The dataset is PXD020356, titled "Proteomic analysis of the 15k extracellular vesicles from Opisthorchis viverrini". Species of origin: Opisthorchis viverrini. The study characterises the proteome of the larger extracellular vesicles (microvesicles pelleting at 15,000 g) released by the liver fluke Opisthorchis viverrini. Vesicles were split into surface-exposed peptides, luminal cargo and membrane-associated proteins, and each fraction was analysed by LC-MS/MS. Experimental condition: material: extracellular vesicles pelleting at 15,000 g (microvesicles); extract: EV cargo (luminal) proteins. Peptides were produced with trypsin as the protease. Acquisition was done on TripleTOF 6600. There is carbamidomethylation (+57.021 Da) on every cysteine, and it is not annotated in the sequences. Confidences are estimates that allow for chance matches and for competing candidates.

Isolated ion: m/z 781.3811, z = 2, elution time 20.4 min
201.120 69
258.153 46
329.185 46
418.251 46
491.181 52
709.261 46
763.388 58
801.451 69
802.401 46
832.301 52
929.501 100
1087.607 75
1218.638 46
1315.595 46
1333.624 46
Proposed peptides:
- VEDMSAQAQIAAAEK (0.90)
Modified residues: none
Elemental formula: C64H108N18O25S
Precursor mass error: +1.5 ppm
Matched intensity: 45%
Measured neutral mass: 1560.748 Da
Matched peaks: a2 at 201.120 | y3-H2O at 329.185 | y8 at 801.451 | y9 at 929.501 | y12 at 1218.638 | y13 at 1333.624